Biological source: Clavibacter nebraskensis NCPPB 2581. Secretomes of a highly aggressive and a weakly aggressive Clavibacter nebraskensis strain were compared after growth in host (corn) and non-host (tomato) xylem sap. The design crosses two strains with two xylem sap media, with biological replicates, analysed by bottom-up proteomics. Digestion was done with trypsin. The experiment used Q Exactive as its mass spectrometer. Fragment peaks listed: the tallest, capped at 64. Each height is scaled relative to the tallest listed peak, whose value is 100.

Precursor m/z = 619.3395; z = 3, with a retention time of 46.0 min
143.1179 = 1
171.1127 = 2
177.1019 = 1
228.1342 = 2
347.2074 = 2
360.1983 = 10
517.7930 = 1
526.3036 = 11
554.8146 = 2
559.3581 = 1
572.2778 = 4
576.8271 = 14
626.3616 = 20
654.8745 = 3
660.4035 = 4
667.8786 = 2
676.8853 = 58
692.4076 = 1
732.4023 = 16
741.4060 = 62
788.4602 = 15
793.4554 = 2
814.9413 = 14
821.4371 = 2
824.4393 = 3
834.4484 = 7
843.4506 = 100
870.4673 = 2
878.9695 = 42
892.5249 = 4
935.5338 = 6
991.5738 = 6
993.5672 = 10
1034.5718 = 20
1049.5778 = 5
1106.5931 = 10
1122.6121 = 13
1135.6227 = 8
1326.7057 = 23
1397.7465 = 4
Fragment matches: y15^2+ = 843.4506, y13^2+ = 741.4060, y12^2+ = 676.8853, y16^2+ = 878.9695, y11^2+ = 626.3616, y9-17 = 1034.5718, y13-18^2+ = 732.4023, y10^2+ = 576.8271, y14^2+ = 814.9413, y9^2+ = 526.3036, y3 = 360.1983, y10-17 = 1135.6227, y15-18^2+ = 834.4484, y5 = 572.2778, y7-17 = 824.4393, b3 = 228.1342, y12-18^2+ = 667.8786, b2 = 171.1127, y9-17^2+ = 517.7930, a2 = 143.1179, int. PLLRPD = 692.4076
Assignment: VAGFETVTPLLRPDGQR
Assignment confidence: 0.99
Next best: nothing close
PTMs: none
Formula: C82H134N24O25
Theoretical neutral mass: 1854.9952 Da
Precursor error: +0.8 ppm
Bond coverage: 10 of 16
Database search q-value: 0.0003
Species: Clavibacter nebraskensis
Measured neutral mass: 1854.997 Da